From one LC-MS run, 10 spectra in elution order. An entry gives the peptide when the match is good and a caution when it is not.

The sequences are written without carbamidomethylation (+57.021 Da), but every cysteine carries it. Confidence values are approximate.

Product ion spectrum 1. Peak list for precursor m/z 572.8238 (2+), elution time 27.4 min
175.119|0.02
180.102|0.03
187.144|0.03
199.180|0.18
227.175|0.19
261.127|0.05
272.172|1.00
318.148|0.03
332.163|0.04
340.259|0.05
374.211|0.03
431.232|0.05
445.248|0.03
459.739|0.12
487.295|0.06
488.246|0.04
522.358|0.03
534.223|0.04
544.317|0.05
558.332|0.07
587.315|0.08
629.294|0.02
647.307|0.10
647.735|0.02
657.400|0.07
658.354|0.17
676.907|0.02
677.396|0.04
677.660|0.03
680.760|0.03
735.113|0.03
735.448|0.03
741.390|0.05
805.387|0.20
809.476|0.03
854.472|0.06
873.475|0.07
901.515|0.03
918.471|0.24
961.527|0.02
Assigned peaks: 175.12 -> y1; 199.18 -> a2; 227.18 -> b2; 261.13 -> int. IM(+15.99); 272.17 -> y2; 318.15 -> int. M(+15.99)AV; 332.16 -> int. IM(+15.99)A; 340.26 -> b3; 374.21 -> int. IIM(+15.99); 431.23 -> int. IM(+15.99)AV; 445.25 -> int. IIM(+15.99)A; 459.74 -> y8^2+; 487.30 -> b4; 488.25 -> y4; 558.33 -> b5; 587.32 -> y5; 657.40 -> b6; 658.35 -> y6; 741.39 -> y7-CH4SO; 805.39 -> y7; 809.48 -> b8-CH4SO; 854.47 -> y8-CH4SO; 873.48 -> b8; 918.47 -> y8
Rank 1: IIIM(+15.99)AVTDPR
Probability correct: 99%
Cleavages seen: 7 of 9
Protein: cysteine-S-conjugate beta-lyase (patB, A0A0D8FX10)
Protein's organism: Ferrimicrobium acidiphilum

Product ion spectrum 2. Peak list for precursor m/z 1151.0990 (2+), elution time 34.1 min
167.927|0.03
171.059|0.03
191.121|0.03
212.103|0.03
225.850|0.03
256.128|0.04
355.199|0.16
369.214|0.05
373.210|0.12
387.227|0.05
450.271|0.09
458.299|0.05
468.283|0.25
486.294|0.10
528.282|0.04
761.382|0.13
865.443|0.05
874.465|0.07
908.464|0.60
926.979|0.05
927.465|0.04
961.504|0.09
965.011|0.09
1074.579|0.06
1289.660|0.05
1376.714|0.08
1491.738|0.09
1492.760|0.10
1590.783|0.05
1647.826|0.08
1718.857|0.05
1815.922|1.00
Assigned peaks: 355.20 -> b4-H2O; 373.21 -> b4; 387.23 -> int. TATI; 458.30 -> a5; 468.28 -> b5-H2O; 486.29 -> b5; 761.38 -> y7; 874.47 -> y8; 908.46 -> y18^2+; 961.50 -> y9; 965.01 -> y19^2+; 1074.58 -> y10; 1289.66 -> y12; 1376.71 -> y13; 1491.74 -> y14; 1590.78 -> y15; 1647.83 -> y16; 1718.86 -> y17; 1815.92 -> y18
Rank 1: VTATIPAGVDSSQLSIGSEEAIR
Probability correct: 99%
Cleavages seen: 12 of 22
Protein: Molybdopterin molybdenumtransferase (moeA, A0A0D8FYS6)
Protein's organism: Ferrimicrobium acidiphilum

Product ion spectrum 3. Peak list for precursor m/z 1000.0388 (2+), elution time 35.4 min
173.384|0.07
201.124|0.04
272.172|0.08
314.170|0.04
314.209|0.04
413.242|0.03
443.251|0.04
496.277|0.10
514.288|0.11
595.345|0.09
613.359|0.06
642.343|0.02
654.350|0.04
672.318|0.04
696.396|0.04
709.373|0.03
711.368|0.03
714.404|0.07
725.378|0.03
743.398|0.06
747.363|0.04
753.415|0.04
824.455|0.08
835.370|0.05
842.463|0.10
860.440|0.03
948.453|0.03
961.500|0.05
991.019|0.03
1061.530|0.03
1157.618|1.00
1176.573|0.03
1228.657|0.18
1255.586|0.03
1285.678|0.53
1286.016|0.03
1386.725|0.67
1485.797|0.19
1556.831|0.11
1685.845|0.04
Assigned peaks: 201.12 -> b2; 314.17 -> int. LEA; 314.21 -> b3; 413.24 -> int. VLEA; 443.25 -> b4; 496.28 -> b5-H2O; 514.29 -> b5; 595.35 -> b6-H2O; 613.36 -> b6; 696.40 -> b7-H2O; 714.40 -> b7; 743.40 -> y15^2+; 747.36 -> y7; 753.42 -> b8-H2O; 824.46 -> b9-H2O; 842.46 -> b9; 860.44 -> y8; 961.50 -> y9; 1157.62 -> y11; 1228.66 -> y12; 1285.68 -> y13; 1386.73 -> y14; 1485.80 -> y15; 1556.83 -> y16
Rank 1: TVLEAVTGAPVTIEETGGVR
Probability correct: 99%
Cleavages seen: 11 of 19
Protein: Phage tail protein (FEAC_09200, A0A0D8FVA9)
Protein's organism: Ferrimicrobium acidiphilum

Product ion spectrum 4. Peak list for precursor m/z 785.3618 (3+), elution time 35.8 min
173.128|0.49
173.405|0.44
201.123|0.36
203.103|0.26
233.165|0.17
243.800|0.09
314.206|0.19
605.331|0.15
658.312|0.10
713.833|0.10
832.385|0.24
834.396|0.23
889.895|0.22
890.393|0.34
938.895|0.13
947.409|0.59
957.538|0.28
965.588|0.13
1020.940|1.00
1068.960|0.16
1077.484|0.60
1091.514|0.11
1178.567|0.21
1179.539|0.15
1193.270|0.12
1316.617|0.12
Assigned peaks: 173.13 -> a2; 201.12 -> b2; 314.21 -> b3; 605.33 -> y5; 658.31 -> y11^2+; 713.83 -> y12-NH3^2+; 832.39 -> y14^2+; 834.40 -> y7; 889.90 -> y15^2+; 890.39 -> y15^2+ M+1; 938.90 -> y16-NH3^2+; 947.41 -> y16^2+; 1020.94 -> y17^2+; 1068.96 -> y18-NH3^2+; 1077.48 -> y18^2+; 1091.51 -> y9; 1316.62 -> b12-H2O
Rank 1: SLLFDDGYQHSAWNDSTELR
Probability correct: 90%
Cleavages seen: 9 of 19
Protein: Aspartyl/asparaginyl beta-hydroxylase (FEAC_21390, A0A0D8FS92)
Protein's organism: Ferrimicrobium acidiphilum

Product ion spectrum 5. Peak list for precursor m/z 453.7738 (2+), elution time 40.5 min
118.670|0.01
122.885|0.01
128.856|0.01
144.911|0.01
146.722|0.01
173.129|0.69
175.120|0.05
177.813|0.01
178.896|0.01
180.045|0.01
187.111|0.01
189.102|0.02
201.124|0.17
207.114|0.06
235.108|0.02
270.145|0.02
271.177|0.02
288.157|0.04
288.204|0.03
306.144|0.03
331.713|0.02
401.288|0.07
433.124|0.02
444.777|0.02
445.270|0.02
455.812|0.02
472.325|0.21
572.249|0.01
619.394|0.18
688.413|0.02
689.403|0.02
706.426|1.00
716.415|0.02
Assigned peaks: 173.13 -> a2; 175.12 -> y1; 201.12 -> b2; 207.11 -> int. SF-CO; 235.11 -> int. SF; 270.15 -> b3-H2O; 271.18 -> y2-NH3; 288.16 -> b3; 288.20 -> y2; 306.14 -> int. SFA; 401.29 -> y3; 472.33 -> y4; 619.39 -> y5; 688.41 -> y6-H2O; 689.40 -> y6-NH3; 706.43 -> y6
Rank 1: SLSFAILR
Probability correct: 99%
Cleavages seen: 6 of 7
Protein: Carbamoyl phosphate synthase large chain (carB, A0A0D8FSU5)
Protein's organism: Ferrimicrobium acidiphilum

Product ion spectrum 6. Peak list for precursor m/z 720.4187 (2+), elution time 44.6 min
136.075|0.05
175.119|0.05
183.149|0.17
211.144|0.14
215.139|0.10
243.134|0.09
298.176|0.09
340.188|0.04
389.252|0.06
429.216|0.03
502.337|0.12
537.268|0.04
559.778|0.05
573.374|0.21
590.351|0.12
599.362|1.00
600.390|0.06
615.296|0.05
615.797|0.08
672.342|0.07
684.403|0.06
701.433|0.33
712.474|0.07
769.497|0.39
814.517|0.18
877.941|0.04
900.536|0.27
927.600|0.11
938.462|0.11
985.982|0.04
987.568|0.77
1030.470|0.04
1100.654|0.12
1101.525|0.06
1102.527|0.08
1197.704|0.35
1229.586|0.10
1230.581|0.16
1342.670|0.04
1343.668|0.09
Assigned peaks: 175.12 -> y1; 183.15 -> int. PL-CO; 211.14 -> int. PL; 215.14 -> a2; 243.13 -> b2; 298.18 -> int. PLS; 340.19 -> b3; 429.22 -> int. PLSM; 502.34 -> y4; 590.35 -> y11-H2O^2+; 599.36 -> y11^2+; 712.47 -> y6; 769.50 -> y7; 900.54 -> y8; 987.57 -> y9; 1100.65 -> y10; 1197.70 -> y11
Rank 1: LEPLSMGLPTILR
Probability correct: 98%
Cleavages seen: 8 of 12
Protein: Alpha,alpha-trehalose-phosphate synthase [UDP-forming] (otsA, A0A0D8FXC2)
Protein's organism: Ferrimicrobium acidiphilum

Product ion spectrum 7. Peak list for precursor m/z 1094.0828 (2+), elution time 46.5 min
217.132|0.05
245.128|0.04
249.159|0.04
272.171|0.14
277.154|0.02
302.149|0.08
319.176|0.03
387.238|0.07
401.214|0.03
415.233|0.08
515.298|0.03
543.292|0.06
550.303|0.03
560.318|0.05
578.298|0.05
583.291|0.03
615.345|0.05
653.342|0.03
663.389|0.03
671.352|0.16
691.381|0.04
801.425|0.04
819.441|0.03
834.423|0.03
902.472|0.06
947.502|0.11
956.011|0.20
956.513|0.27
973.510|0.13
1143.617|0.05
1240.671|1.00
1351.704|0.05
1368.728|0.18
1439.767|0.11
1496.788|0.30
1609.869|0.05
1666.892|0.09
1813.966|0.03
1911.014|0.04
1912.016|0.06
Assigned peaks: 217.13 -> int. PF-CO; 245.13 -> int. PF; 249.16 -> a2; 272.17 -> y2; 277.15 -> b2; 302.15 -> int. PFG; 401.21 -> y3; 415.23 -> int. LPFG; 543.29 -> int. PFGLGA; 550.30 -> a5; 578.30 -> b5; 615.35 -> y5; 663.39 -> a6; 691.38 -> b6; 801.43 -> y6; 819.44 -> b8; 902.47 -> y7; 947.50 -> b9; 956.01 -> y18^2+; 956.51 -> y18^2+ M+1; 973.51 -> y8; 1143.62 -> y10; 1240.67 -> y11; 1351.70 -> y12-NH3; 1368.73 -> y12; 1439.77 -> y13; 1496.79 -> y14; 1609.87 -> y15; 1666.89 -> y16; 1813.97 -> y17; 1911.01 -> y18; 1912.02 -> y18 M+1
Rank 1: YLPFGLGAQPGIATWTLEPR
Probability correct: 99%
Cleavages seen: 15 of 19
Protein: Acyl-homoserine lactone acylase QuiP (quiP, A0A0D8FX35)
Protein's organism: Ferrimicrobium acidiphilum

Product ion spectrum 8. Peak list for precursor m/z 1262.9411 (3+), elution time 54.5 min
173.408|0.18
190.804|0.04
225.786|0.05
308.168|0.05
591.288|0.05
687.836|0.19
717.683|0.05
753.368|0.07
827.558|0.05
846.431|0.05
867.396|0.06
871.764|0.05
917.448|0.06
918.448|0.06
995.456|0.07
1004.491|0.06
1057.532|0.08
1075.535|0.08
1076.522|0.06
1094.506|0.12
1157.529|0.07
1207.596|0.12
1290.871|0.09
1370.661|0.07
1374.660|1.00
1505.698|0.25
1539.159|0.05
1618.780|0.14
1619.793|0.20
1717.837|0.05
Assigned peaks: 687.84 -> y12^2+; 846.43 -> b8; 917.45 -> b9; 918.45 -> b9 M+1; 1004.49 -> b10; 1057.53 -> b11-H2O; 1075.54 -> b11; 1374.66 -> y12; 1505.70 -> y13; 1618.78 -> y14; 1619.79 -> y14 M+1; 1717.84 -> y15
Rank 1: GLVISNMMASAPAYTAYAEQVLMPQMDQDALSEIK
Probability correct: 60%

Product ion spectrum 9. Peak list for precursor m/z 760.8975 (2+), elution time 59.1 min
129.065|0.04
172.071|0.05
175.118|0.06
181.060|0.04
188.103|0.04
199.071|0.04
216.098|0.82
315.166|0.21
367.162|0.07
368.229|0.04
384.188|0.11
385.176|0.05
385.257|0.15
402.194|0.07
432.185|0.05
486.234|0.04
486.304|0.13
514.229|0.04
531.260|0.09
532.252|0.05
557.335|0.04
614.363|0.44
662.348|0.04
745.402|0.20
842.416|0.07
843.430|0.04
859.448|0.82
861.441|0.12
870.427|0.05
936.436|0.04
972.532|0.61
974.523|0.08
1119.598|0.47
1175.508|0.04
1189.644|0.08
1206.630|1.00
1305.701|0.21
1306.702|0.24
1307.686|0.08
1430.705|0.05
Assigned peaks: 129.07 -> int. GA; 175.12 -> y1; 188.10 -> a2; 199.07 -> b2-NH3; 216.10 -> b2; 315.17 -> b3; 368.23 -> y3-NH3; 384.19 -> b4-H2O; 385.18 -> b4-NH3; 385.26 -> y3; 402.19 -> b4; 486.30 -> y4; 531.26 -> b5-H2O; 557.34 -> y5; 614.36 -> y6; 662.35 -> b6; 745.40 -> y7; 842.42 -> y8-NH3; 859.45 -> y8; 972.53 -> y9; 1119.60 -> y10; 1206.63 -> y11; 1305.70 -> y12; 1306.70 -> y12 M+1
Rank 1: TNVSFINMGATPLR
Probability correct: 99%
Cleavages seen: 11 of 13
Protein: Carbon monoxide dehydrogenase medium chain (cutM1, A0A0D8FX23)
Protein's organism: Ferrimicrobium acidiphilum

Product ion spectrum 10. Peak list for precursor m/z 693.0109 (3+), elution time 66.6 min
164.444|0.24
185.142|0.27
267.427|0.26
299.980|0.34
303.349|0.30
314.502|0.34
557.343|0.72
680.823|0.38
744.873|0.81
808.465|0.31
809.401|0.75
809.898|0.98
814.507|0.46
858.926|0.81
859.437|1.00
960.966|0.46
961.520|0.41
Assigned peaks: 744.87 -> y14^2+; 809.40 -> y15^2+; 809.90 -> y15^2+ M+1; 858.93 -> y16^2+; 859.44 -> y7; 960.97 -> y18^2+
Rank 1: GVGFVEGAMGEAIGHIYVDR
Probability correct: 90%
Cleavages seen: 5 of 19
Protein: Neutral endopeptidase (pepO, A0A0D8FS07)
Protein's organism: Ferrimicrobium acidiphilum

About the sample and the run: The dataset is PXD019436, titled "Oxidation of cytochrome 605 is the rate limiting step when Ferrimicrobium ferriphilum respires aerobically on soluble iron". The analysed material came from Ferrimicrobium acidiphilum DSM 19497. The sample: strain: DSM 19497; material: cells. Digest: trypsin. Tandem mass spectra were obtained on Orbitrap Fusion by means of HCD fragmentation.